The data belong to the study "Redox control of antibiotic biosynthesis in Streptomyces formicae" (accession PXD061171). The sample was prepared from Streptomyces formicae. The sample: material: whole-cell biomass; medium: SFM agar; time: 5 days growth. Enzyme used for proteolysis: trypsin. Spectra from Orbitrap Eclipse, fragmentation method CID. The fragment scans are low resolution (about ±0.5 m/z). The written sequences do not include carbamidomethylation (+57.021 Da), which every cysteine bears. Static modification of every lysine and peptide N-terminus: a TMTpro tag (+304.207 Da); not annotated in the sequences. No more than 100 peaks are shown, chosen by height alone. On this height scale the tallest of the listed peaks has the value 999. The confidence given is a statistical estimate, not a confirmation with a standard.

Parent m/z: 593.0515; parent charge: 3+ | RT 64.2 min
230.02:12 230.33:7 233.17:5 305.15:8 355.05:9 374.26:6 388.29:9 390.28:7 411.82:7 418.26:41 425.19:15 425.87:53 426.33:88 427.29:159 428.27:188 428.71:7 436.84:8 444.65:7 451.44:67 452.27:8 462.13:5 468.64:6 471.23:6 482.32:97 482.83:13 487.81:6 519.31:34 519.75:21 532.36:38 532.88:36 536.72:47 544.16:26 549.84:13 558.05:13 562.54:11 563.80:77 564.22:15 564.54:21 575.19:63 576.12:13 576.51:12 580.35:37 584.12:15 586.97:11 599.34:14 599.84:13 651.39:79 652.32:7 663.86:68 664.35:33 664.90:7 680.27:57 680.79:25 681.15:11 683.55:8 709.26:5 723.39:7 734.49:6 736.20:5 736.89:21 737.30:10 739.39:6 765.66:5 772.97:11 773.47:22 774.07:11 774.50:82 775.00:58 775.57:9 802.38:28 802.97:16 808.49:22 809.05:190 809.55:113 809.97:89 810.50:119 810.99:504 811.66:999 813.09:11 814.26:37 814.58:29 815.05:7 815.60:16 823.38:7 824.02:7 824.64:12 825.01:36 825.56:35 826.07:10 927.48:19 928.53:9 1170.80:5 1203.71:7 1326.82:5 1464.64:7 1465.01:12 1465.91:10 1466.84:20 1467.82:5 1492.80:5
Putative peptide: IKLYAEK
Confidence in the match: likely, 70%
Alternatives: LKLYAEK (unlikely, 15%)
The sequence fits with Ile and with Leu.
Neutral mass: 1776.133 Da
Explained peaks, taking the likeliest candidate: 482.32 = b3(2+), 651.39 = y3, 563.80 = b4(2+), 663.86 = b6(2+), 451.44 = y1, 680.27 = y6(2+), 425.87 = b2(2+), 418.26 = b1, 580.35 = y2, 814.58 = y4, 452.27 = y1 iso1, 652.32 = y3 iso1